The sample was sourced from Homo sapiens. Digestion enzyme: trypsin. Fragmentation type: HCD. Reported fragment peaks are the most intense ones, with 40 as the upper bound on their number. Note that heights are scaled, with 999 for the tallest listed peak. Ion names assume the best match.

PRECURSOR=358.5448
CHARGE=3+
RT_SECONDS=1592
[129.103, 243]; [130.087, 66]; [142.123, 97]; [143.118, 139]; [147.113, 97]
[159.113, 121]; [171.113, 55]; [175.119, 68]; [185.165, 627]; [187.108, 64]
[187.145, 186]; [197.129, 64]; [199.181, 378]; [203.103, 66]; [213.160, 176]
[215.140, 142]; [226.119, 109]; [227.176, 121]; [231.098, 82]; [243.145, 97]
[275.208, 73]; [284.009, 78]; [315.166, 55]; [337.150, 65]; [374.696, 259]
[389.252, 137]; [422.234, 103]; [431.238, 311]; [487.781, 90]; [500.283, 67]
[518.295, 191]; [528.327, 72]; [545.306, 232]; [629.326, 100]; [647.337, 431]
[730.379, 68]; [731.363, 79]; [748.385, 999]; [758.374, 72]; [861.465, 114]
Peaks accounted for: y1+ +K at 147.11; y2+ +K at 275.21; y3+ +N at 389.25; y4+ +E at 518.30; y5+ +E at 647.34; y6+ +T at 748.39; y6++ at 374.70; y7+ +L at 861.47; y7++ at 431.24; y8++ +L at 487.78; b2+ +VL at 213.16; y1-H2O+ at 129.10; y1-NH3+ at 130.09; y4-H2O+ at 500.28; y5-H2O+ at 629.33; y5-H2O++ at 315.17; y6-H2O+ at 730.38; y6-NH3+ at 731.36; y7-H2O++ at 422.23; a2+ at 185.17; int. LT-CO at 187.15; int. LT-H2O at 197.13; int. LL-CO at 199.18; int. TE-CO at 203.10; int. LT at 215.14; int. LL at 227.18; int. TE at 231.10; int. NK at 243.15
Peptide: VLLTEENKK
Confidence in the match: 99%
Mods: none | Chemical formula: C47H84N12O16 | Monoisotopic mass: 1072.6128 Da | Share of listed intensity explained: 82% | Cleavages seen: 8 of 8 | From protein: Serine/threonine-protein kinase MRCK alpha (CDC42BPA, Q5VT25) | Location: 770-778 | Species: Homo sapiens | Measured neutral mass: 1072.613 Da | Stretches of unproven order: none